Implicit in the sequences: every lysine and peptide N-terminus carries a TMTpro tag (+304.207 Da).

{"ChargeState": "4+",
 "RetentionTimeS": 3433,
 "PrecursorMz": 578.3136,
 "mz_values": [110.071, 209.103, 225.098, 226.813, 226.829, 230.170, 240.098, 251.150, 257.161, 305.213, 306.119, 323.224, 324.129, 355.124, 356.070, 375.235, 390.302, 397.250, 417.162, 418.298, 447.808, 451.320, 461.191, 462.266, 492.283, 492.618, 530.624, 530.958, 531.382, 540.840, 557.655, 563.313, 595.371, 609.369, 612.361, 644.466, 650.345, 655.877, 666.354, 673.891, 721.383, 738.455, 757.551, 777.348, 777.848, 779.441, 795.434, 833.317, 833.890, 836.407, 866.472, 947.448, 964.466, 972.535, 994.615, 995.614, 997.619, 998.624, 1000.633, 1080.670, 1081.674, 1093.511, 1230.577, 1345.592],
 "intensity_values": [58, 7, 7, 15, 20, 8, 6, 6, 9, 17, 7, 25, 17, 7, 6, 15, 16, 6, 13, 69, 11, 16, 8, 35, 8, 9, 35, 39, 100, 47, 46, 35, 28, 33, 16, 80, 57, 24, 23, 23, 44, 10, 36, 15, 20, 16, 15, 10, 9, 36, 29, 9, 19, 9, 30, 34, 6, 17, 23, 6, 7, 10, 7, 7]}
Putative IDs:
1. ILILHADHEQN(+0.98)ASTSTVR	confident
Mods: deamidation on N11
Formula: C93[13C]7H165N27[15N]2O33
Calculated monoisotopic mass: 2309.2300 Da
Observed mass: 2309.225 Da
Order taken from the database: T16-R18
Assignments:
375.24,y3
462.27,y4
563.31,y5
650.35,y6
721.38,y7
836.41,y8
964.47,y9
1093.51,y10
1230.58,y11
1345.59,y12
777.35,y14²⁺
833.89,y15²⁺
418.30,b1
531.38,b2
644.47,b3
757.55,b4
447.81,b5²⁺
1080.67,b7
540.84,b7²⁺
609.37,b8²⁺
673.89,b9²⁺
492.28,b10³⁺
795.43,b11²⁺
530.62,b11³⁺
257.16,y2-NH3
947.45,y9-NH3
390.30,a1
209.10,HA internal
251.15,LH internal
324.13,HAD internal
461.19,HADH internal
110.07,Imm-H
305.21,tag ion
492.62,b10³⁺ isotope
530.96,b11³⁺ isotope
777.85,y14²⁺ isotope
1081.67,b7 isotope

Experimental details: Proteins were cut into peptides with trypsin. Instrument for these spectra: Orbitrap Fusion Lumos.